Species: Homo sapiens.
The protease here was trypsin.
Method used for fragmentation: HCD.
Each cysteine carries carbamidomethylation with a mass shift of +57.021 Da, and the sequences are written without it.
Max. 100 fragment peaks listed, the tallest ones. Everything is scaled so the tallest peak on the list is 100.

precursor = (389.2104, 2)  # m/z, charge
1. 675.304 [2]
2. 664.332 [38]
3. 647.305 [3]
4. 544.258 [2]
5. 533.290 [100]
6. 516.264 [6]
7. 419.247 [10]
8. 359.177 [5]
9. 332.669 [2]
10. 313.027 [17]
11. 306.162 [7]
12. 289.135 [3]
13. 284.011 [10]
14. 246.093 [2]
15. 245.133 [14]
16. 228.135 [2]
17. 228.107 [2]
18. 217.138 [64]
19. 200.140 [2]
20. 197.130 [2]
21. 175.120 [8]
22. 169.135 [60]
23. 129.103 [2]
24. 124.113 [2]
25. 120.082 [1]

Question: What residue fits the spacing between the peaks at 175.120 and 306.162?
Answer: The step is 131.042; methionine (M) has residue mass 131.040 and matches it.

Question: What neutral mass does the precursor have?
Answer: Take the m/z, subtract 1.00728, multiply what remains by 2, and you get 776.406 Da.

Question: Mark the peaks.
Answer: y1 = 175.120; y2 = 306.162; y3 = 419.247; y4 = 533.290; y5 = 664.332; y5++ = 332.669; b2 = 245.133; b3 = 359.177; y2-NH3 = 289.135; y4-NH3 = 516.264; y5-NH3 = 647.305; a2 = 217.138; internal NL-CO = 200.140; internal NL = 228.135; internal MN = 246.093

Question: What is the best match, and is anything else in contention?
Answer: LMNLMR
Match probability: 99%
Other contenders: none

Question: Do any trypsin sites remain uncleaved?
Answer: The peptide contains none.

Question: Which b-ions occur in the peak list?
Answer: b2 and b3.